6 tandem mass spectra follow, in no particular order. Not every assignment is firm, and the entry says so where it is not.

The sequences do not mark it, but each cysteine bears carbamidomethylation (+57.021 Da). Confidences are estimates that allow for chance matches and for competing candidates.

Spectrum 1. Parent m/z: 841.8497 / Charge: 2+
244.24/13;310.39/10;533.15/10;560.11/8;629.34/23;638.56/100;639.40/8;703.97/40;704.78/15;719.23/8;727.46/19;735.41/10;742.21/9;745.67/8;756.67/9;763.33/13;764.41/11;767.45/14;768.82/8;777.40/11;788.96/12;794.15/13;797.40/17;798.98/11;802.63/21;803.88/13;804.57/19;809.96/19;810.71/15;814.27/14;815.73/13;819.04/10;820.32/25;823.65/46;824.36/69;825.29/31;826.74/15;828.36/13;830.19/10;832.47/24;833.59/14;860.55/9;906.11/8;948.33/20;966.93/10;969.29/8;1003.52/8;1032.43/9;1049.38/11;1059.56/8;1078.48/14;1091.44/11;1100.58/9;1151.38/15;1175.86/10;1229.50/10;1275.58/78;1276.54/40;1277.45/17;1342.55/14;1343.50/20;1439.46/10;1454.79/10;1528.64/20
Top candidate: EFMPTEEEMEADPK 90%
Theoretical neutral mass: 1681.6851 Da | Protein: Glycosyltransferase (KP509_04G090700, A0A8T2UZE7) | Precursor neutral mass: 1681.685 Da | Residues whose order the peaks leave open: P4-E6, E7-D12, P13-K14
Matched peaks:
- 244.24: y2
- 948.33: y8
- 1275.58: y11
- 638.56: y11++
- 703.97: y12++
- 777.40: y13++
- 735.41: b6
- 1439.46: b12
- 1276.54: y11 iso1

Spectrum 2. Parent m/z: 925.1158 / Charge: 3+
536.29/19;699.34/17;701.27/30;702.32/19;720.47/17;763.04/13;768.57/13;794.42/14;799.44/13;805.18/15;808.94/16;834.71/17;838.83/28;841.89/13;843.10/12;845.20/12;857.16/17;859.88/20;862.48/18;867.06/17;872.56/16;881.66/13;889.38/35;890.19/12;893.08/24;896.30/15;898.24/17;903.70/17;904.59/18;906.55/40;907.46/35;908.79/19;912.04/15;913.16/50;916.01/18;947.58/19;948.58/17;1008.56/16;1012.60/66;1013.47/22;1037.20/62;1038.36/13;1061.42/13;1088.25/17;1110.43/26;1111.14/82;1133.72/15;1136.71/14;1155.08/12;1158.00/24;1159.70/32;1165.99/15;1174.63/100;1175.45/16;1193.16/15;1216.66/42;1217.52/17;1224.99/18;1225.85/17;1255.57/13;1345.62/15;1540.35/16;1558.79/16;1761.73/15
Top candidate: (-17.03)-QAAATQFGSGWAWLVGM(+15.99)PTDPLVENK 90%
Theoretical neutral mass: 2772.3218 Da | Protein: superoxide dismutase (KP509_01G120000, A0A8T2VKH7) | Precursor neutral mass: 2772.326 Da | Residues whose order the peaks leave open: Q1-T5, Q6-F7, S9-W13, L14-V15, P18-D20, P21-K26
Matched peaks:
- 699.34: y6
- 1012.60: y9
- 1159.70: y10
- 1216.66: y11
- 1008.56: y18++
- 1037.20: y19++
- 1174.63: y21++
- 701.27: b7
- 1345.62: b13
- 1761.73: b17
- 881.66: b17++
- 536.29: b6-H2O
- 872.56: b17-H2O++
- 1013.47: y9 iso1
- 1217.52: y11 iso1

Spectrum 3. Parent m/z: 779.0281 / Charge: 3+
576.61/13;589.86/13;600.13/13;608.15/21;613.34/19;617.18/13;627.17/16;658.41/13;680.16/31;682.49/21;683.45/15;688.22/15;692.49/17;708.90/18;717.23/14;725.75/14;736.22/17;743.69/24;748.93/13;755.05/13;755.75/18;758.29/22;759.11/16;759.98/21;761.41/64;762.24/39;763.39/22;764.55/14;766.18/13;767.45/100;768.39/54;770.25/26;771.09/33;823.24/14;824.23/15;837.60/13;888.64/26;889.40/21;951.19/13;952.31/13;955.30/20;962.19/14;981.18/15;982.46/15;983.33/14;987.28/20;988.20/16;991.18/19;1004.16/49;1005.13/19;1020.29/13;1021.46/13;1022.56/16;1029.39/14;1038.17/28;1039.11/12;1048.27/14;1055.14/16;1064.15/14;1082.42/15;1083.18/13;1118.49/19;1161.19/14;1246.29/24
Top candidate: QIGMFSFTGLSQSQSENMTNK 90%
Theoretical neutral mass: 2334.0620 Da | Protein: Aspartate aminotransferase (KP509_20G012700, A0A8T2SEZ2) | Precursor neutral mass: 2334.062 Da | Residues whose order the peaks leave open: Q1-L10, S11-Q14, E16-K21
Matched peaks:
- 736.22: y6
- 823.24: y7
- 1082.42: b10

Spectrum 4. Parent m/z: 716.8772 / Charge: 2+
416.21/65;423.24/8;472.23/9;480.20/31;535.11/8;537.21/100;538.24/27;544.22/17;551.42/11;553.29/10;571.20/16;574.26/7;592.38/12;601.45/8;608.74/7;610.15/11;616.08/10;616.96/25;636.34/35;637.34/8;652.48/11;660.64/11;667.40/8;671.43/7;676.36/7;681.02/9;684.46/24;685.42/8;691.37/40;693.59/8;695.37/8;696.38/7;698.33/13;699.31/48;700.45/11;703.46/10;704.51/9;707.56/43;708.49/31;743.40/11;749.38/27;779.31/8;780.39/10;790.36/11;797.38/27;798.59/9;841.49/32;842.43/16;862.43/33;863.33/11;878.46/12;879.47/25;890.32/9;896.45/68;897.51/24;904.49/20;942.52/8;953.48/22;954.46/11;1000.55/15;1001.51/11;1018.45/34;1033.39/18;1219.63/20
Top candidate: DVQEVLLVGGM(+15.99)TR 70%; or EVNEVLLVGGM(+15.99)TR 25%
The evidence is split between these peptides.
Precursor neutral mass: 1431.740 Da
Matched peaks for the leading candidate:
- 423.24: y3
- 480.20: y4
- 537.21: y5
- 636.34: y6
- 749.38: y7
- 862.43: y8
- 472.23: b4
- 571.20: b5
- 684.46: b6
- 797.38: b7
- 896.45: b8
- 953.48: b9
- 553.29: b5-H2O
- 667.40: b6-NH3
- 779.31: b7-H2O
- 780.39: b7-NH3
- 878.46: b8-H2O
- 879.47: b8-NH3
- 707.56: precursor-H2O++
- 538.24: y5 iso1
- 637.34: y6 iso1
- 685.42: b6 iso1
- 863.33: y8 iso1
- 897.51: b8 iso1
- 954.46: b9 iso1

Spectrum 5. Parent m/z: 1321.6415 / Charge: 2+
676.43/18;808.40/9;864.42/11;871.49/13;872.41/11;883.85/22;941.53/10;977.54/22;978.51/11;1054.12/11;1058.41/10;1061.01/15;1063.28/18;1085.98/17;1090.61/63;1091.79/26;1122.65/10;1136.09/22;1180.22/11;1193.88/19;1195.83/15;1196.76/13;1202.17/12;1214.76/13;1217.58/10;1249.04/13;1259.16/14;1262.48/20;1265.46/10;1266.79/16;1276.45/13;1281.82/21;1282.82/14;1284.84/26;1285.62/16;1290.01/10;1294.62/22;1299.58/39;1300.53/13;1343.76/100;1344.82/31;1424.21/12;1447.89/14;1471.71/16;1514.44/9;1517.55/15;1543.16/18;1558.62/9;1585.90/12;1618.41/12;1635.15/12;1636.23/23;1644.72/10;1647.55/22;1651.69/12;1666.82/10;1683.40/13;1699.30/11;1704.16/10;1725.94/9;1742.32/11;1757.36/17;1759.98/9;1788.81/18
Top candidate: EQVFSTYSDNQPGVLIQVFEGER 90%
Theoretical neutral mass: 2641.2660 Da | Precursor neutral mass: 2641.268 Da | Residues whose order the peaks leave open: E1-D9, P12-V14, Q17-R23
Matched peaks:
- 864.42: y7
- 977.54: y8
- 1090.61: y9
- 1343.76: y12
- 1471.71: y13
- 1585.90: y14
- 1299.58: b11
- 978.51: y8 iso1
- 1091.79: y9 iso1
- 1300.53: b11 iso1
- 1344.82: y12 iso1

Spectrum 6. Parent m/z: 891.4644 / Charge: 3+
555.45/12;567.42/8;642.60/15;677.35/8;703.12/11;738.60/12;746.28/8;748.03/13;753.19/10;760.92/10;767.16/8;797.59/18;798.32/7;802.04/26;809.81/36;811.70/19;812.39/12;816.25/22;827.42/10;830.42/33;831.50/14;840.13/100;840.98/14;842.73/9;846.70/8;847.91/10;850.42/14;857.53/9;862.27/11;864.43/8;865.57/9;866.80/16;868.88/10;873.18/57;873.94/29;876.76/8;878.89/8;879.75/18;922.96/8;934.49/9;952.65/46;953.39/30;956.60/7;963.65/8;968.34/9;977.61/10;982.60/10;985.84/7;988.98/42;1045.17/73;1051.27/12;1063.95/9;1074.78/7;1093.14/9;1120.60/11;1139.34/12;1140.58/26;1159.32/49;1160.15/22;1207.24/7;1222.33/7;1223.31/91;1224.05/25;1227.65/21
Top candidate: NLQDIIAILGMDELSEDDKLTVAR 85%; or something unlisted 15%
Theoretical neutral mass: 2671.3738 Da | Precursor neutral mass: 2671.371 Da | Residues whose order the peaks leave open: N1-L2, D4-I5, D12-R24
Matched peaks:
- 746.28: y13++
- 811.70: y14++
- 840.13: y15++
- 953.39: y17++
- 988.98: y18++
- 1045.17: y19++
- 1159.32: y21++
- 1223.31: y22++
- 864.43: b8-NH3
- 977.61: b9-NH3

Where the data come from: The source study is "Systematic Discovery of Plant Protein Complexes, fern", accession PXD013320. Species: Ceratopteris richardii. For digestion, trypsin was used. The measurements were made on Orbitrap Fusion. Fragment tolerance: 0.5 m/z.